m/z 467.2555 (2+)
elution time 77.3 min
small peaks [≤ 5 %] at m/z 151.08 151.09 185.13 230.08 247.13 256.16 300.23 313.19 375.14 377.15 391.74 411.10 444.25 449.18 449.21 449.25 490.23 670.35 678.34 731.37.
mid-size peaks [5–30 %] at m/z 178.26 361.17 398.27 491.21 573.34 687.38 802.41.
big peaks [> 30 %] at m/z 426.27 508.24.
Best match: IAAGIFNDL [99%]
Modifications: none | Molecular formula: C43H68N10O13 | Theoretical neutral mass: 932.4967 Da | Precursor error: -0.3 ppm | Taxon: Homo sapiens | Residues whose order the peaks leave open: I1-A2
Fragment ions: [(247.13, "y2 +DL"), (361.17, "y3 +N"), (508.24, "y4 +F"), (678.34, "y6 +GI"), (185.13, "b2 +IA"), (256.16, "b3 +A"), (313.19, "b4 +G"), (426.27, "b5 +I"), (573.34, "b6 +F"), (687.38, "b7 +N"), (802.41, "b8 +D"), (490.23, "y4-H2O"), (491.21, "y4-NH3"), (731.37, "y7-H2O"), (670.35, "b7-NH3"), (398.27, "a5"), (230.08, "internal ND"), (377.15, "internal FND")]

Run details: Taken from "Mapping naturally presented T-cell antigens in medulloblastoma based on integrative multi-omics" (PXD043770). Sample origin: Homo sapiens. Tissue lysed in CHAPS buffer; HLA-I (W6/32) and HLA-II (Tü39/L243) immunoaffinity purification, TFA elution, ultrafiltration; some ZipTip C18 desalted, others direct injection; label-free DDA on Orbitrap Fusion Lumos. Sample details: material: brain tumor tissue; clinical group: medulloblastoma; extract: HLA class I immunoprecipitation (W6/32). Take into account that no protease digestion was applied to these peptides. How were the spectra acquired? On Orbitrap Fusion Lumos, using CID.